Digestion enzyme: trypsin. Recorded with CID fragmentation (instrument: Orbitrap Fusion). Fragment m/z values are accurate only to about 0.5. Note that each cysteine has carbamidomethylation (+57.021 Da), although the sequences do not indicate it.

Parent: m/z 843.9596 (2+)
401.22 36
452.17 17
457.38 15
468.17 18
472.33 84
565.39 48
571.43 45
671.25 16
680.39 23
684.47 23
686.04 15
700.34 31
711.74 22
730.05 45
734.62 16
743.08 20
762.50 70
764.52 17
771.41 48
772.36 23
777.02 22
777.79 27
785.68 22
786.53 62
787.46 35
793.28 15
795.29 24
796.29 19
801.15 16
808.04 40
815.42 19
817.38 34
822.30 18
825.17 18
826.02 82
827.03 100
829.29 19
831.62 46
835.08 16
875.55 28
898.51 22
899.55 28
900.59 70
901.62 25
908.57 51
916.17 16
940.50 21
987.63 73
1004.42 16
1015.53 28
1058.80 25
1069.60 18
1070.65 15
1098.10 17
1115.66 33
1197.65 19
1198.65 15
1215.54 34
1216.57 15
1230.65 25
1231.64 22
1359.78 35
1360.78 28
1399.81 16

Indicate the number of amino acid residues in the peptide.
16 residues.

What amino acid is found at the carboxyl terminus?
Arginine [R].

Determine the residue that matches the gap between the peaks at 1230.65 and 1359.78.
Taking the difference yields 129.13, in agreement with glutamate (E), residue mass 129.04.

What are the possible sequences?
DLVEDGASESLVALLR - 99%

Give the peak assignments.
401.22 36 y(3)
452.17 17 unknown
457.38 15 b(4)
468.17 18 unknown
472.33 84 y(4)
565.39 48 unknown
571.43 45 y(5)
671.25 16 unknown
680.39 23 y(13)(2+)
684.47 23 y(6)
686.04 15 unknown
700.34 31 b(7)
711.74 22 unknown
730.05 45 y(14)(2+)
734.62 16 unknown
743.08 20 unknown
762.50 70 unknown
764.52 17 unknown
771.41 48 y(7)
772.36 23 y(7)+i
777.02 22 unknown
777.79 27 unknown
785.68 22 unknown
786.53 62 y(15)(2+)
787.46 35 unknown
793.28 15 unknown
795.29 24 unknown
796.29 19 unknown
801.15 16 unknown
808.04 40 unknown
815.42 19 unknown
817.38 34 unknown
822.30 18 unknown
825.17 18 unknown
826.02 82 unknown
827.03 100 unknown
829.29 19 unknown
831.62 46 unknown
835.08 16 precursor-18(2+)
875.55 28 unknown
898.51 22 unknown
899.55 28 unknown
900.59 70 y(8)
901.62 25 y(8)+i
908.57 51 unknown
916.17 16 unknown
940.50 21 unknown
987.63 73 y(9)
1004.42 16 unknown
1015.53 28 unknown
1058.80 25 unknown
1069.60 18 unknown
1070.65 15 unknown
1098.10 17 unknown
1115.66 33 y(11)
1197.65 19 b(12)-18
1198.65 15 b(12)-18+i
1215.54 34 b(12)
1216.57 15 b(12)+i
1230.65 25 y(12)
1231.64 22 y(12)+i
1359.78 35 y(13)
1360.78 28 y(13)+i
1399.81 16 b(14)